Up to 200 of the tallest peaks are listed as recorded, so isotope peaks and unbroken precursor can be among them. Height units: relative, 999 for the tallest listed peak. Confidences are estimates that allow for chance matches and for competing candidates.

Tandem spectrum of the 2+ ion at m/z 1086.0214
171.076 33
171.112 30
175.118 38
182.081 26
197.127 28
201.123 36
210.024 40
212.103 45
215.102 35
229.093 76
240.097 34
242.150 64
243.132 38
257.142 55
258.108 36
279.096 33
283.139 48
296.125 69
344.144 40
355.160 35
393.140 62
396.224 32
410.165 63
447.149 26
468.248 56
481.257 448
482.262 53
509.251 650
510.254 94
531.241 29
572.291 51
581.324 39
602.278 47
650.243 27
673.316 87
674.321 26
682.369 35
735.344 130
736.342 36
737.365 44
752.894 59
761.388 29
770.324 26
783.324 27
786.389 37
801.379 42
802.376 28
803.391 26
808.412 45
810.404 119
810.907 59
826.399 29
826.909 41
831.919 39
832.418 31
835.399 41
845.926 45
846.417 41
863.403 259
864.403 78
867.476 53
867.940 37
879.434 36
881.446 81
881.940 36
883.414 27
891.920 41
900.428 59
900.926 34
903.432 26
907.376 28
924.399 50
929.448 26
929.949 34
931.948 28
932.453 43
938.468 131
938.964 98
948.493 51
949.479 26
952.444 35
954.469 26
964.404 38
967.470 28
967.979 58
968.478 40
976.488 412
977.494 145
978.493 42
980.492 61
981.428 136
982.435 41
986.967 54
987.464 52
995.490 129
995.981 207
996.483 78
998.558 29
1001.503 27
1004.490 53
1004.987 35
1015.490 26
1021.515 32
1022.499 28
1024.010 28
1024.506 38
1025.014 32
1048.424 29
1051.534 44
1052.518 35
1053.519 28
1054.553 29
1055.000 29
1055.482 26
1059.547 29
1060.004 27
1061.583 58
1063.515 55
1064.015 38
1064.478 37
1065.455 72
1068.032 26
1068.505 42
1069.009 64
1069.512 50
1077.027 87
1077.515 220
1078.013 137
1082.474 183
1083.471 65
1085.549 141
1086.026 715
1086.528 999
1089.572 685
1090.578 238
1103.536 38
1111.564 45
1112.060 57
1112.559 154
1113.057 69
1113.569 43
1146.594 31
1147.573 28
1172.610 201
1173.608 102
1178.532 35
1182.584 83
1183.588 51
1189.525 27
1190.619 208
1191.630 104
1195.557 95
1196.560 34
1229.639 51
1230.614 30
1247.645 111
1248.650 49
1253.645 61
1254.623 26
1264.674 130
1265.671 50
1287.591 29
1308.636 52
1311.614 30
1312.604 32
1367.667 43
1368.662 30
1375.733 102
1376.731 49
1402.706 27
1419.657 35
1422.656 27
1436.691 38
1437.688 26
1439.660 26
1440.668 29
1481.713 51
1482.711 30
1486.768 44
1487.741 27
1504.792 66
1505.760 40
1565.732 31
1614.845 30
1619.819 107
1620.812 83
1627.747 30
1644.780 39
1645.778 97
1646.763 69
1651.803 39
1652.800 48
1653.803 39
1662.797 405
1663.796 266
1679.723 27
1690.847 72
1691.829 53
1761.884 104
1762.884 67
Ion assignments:
- 182.08: y1 +Y
- 296.13: y2 +N
- 410.17: y3 +N
- 924.40: y8
- 981.43: y9 +G
- 1082.47: y10 +T
- 1195.56: y11 +I
- 1308.64: y12 +L
- 1436.69: y13 +Q
- 1565.73: y14 +E
- 1662.80: y15 +P
- 900.43: y16++ +H
- 509.25: b4
- 735.34: b6 +PE
- 863.40: b7 +Q
- 976.49: b8 +L
- 1089.57: b9 +I
- 1190.62: b10 +T
- 1247.65: b11 +G
- 1375.73: b12 +K
- 1504.79: b13 +E
- 752.89: b13++
- 1619.82: b14 +D
- 810.40: b14++
- 1690.85: b15 +A
- 845.93: b15++
- 1761.88: b16 +A
- 881.45: b16++
- 938.47: b17++ +N
- 995.49: b18++ +N
- 279.10: y2-NH3
- 393.14: y3-NH3
- 650.24: y6-NH3
- 907.38: y8-NH3
- 964.40: y9-NH3
- 1064.48: y10-H2O
- 1065.46: y10-NH3
- 1178.53: y11-NH3
- 1419.66: y13-NH3
- 1644.78: y15-H2O
- 1645.78: y15-NH3
- 891.92: y16-NH3++
- 1021.52: y18-H2O++
- 355.16: b3-NH3
- 1172.61: b10-H2O
- 1229.64: b11-H2O
- 1230.61: b11-NH3
- 1486.77: b13-H2O
- 1487.74: b13-NH3
- 929.45: b17-H2O++
- 929.95: b17-NH3++
- 986.97: b18-NH3++
- 197.13: a2
- 481.26: a4
- 948.49: a8
- 1061.58: a9
- 1077.03: prec-H2O++
- 1077.52: prec-NH3++
- 1086.03: prec++
- 229.09: internal-NN
- 240.10: internal-EQ-H2O
- 242.15: internal-QL
- 258.11: internal-EQ
- 468.25: internal-PEQL
- 482.26: a4 iso1
- 510.25: b4 iso1
- 736.34: b6 iso1
- 810.91: b14++ iso1
- 864.40: b7 iso1
- 900.93: y16++ iso1
- 938.96: b17++ iso1
- 977.49: b8 iso1
- 978.49: b8 iso2
- 982.44: y9 iso1
- 987.46: b18-NH3++ iso1
- 1078.01: prec-NH3++ iso1
- 1083.47: y10 iso1
- 1086.53: prec++ iso1
- 1090.58: b9 iso1
- 1173.61: b10-H2O iso1
- 1191.63: b10 iso1
- 1196.56: y11 iso1
- 1248.65: b11 iso1
- 1376.73: b12 iso1
- 1437.69: y13 iso1
- 1620.81: b14 iso1
- 1663.80: y15 iso1
- 1762.88: b16 iso1
Top hit: (-17.03)-QLFHPEQLITGKEDAANNY
P(correct): 0.70
Other possibilities: (-17.03)-QIFHPEQLITGKEDAANNY, probability 0.30
Observed mass: 2170.028 Da

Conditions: The biological source of the sample is Homo sapiens. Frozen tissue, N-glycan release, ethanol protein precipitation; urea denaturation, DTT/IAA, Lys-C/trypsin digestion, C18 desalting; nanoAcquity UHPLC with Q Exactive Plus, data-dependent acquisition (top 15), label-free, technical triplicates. Experimental condition: material: lung tissue; clinical group: adjacent non-malignant lung tissue; method: nanoLC-MS/MS, Q Exactive Plus, data-dependent, label-free. The data were collected using HCD fragmentation.